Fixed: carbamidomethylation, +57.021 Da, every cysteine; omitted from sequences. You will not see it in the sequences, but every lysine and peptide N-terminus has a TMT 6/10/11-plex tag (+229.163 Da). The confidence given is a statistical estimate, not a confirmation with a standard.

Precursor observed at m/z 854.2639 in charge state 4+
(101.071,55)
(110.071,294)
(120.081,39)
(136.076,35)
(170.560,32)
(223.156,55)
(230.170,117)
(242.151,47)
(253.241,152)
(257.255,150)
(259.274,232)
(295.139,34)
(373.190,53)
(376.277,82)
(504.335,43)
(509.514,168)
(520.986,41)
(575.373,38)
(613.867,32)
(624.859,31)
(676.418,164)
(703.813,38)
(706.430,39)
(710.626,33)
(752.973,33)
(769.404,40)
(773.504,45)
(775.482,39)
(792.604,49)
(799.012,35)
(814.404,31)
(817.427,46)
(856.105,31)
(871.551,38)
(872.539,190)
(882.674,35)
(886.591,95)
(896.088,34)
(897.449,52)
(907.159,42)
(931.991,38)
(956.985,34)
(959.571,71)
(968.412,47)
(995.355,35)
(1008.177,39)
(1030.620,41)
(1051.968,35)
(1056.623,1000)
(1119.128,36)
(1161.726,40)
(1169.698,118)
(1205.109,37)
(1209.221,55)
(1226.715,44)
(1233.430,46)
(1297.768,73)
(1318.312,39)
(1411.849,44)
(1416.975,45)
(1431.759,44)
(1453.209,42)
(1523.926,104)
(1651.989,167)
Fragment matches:
imm Q: 101.071
imm H: 110.071
intact tag: 230.170
internal LQ: 242.151
internal LQM: 373.190
y1: 376.277
y2: 504.335
y3: 575.373
b7++: 613.867
y4: 676.418
y17+++: 706.430
b2: 773.504
y5: 775.482
y6: 872.539
b3: 886.591
y7: 959.571
y8: 1056.623
y9: 1169.698
b7: 1226.715
b8: 1297.768
b10: 1523.926
b11: 1651.989
Rank 1: KWLPAGDALLQMIVIHLPSPVTAQK (confidence 0.99)
PTMs: only the fixed ones
Formula: C151[13C]12H268N35[15N]3O38S
Precursor error: +0.7 ppm
Explained intensity: 57%
Bonds covered: 15 of 24
Taxon: Mytilus galloprovincialis
Precursor neutral mass: 3413.026 Da
Residues the ladder does not order: K1-W2, P4-D7, M12-H16

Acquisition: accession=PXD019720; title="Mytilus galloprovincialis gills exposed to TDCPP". This sample is of Mytilus galloprovincialis origin. Sample details: run type: fraction series; material: gills; mixed conditions: control, solvent control (acetone) and TDCPP 10 µg/L at 7 and 28 days; extract: high pH reversed-phase peptide fraction; fraction: fraction 8. The peptides come from proteins digested with trypsin. Instrument used: LTQ Orbitrap Elite.